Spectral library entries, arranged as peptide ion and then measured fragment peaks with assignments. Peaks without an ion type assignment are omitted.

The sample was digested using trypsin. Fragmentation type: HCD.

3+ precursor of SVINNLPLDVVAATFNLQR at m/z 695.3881
158.092 ... 92 = y1-NH3
159.112 ... 838 = a2
171.112 ... 108 = internal-VA
175.119 ... 526 = y1
183.149 ... 238 = internal-LP-CO
187.107 ... 484 = b2
200.139 ... 121 = internal-IN-CO
211.144 ... 166 = internal-LP
228.134 ... 236 = internal-IN
229.093 ... 227 = internal-NN
262.118 ... 140 = internal-FN
286.150 ... 184 = y2-NH3
300.191 ... 84 = b3
303.177 ... 156 = y2
326.170 ... 1000 = internal-PLD
342.176 ... 319 = internal-INN
363.165 ... 84 = internal-TFN
416.262 ... 140 = y3
425.239 ... 274 = internal-PLDV
439.255 ... 114 = internal-LPLD
455.262 ... 85 = internal-INNL
511.250 ... 134 = b5-NH3
513.277 ... 122 = y4-NH3
524.307 ... 86 = internal-PLDVV
528.274 ... 92 = b5
530.304 ... 292 = y4
624.334 ... 155 = b6-NH3
641.361 ... 194 = b6
677.372 ... 428 = y5
778.418 ... 507 = y6
831.446 ... 83 = y7-H2O
849.456 ... 577 = y7
902.482 ... 154 = y8-H2O
920.492 ... 782 = y8
1019.561 ... 231 = y9
Chance of being right: 0.99